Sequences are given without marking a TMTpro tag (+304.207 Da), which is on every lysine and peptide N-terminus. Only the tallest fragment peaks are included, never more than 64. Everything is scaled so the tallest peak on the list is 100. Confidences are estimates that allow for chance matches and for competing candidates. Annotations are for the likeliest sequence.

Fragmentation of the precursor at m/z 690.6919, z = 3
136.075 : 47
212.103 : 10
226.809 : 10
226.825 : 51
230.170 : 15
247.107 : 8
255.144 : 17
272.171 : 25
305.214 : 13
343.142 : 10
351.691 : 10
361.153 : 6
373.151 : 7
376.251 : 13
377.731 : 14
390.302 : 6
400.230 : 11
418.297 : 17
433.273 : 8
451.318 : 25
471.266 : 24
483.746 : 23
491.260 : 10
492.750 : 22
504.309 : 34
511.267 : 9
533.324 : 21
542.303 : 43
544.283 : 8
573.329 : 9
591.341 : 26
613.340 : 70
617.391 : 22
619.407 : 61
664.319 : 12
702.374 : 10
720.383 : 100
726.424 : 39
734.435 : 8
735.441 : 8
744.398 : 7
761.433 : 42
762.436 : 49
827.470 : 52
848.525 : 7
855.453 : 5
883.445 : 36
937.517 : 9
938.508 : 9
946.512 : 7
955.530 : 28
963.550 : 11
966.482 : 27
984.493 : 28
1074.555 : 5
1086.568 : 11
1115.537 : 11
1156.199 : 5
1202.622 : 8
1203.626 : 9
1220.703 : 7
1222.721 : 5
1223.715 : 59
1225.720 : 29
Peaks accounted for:
136.075 → imm Y
255.144 → y2-17
272.171 → y2
305.214 → cleaved tag
343.142 → TMQ-18 internal
361.153 → TMQ internal
376.251 → b1
400.230 → y3
433.273 → b2
471.266 → y4
504.309 → b3
542.303 → y5
573.329 → b4-18
591.341 → b4
613.340 → y6
702.374 → b5-18
720.383 → b5
726.424 → y7
827.470 → y8
855.453 → a6
883.445 → b6
937.517 → y9-18
938.508 → y9-17
955.530 → y9
966.482 → b7-18
984.493 → b7
1086.568 → y10
1115.537 → b8
Top hit: AGASEYTMQTLAAAQPR
P(correct): 99%
Mods: only the fixed ones; Molecular formula: C82[13C]7H145N23[15N]2O29S; Cleavages seen: 15 of 16; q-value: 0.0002; Organism: Bdellovibrio bacteriovorus; Neutral mass: 2069.054 Da

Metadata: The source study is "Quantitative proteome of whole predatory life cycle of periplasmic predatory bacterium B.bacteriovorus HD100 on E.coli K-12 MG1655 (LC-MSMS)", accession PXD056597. organism=Bdellovibrio bacteriovorus HD100. The sample: strain: HD100 and K-12 MG1655; material: cell pellet; genotype: wild type; medium: Ca/HEPES buffer. The sample was digested using trypsin. Data acquired on Orbitrap Fusion Lumos.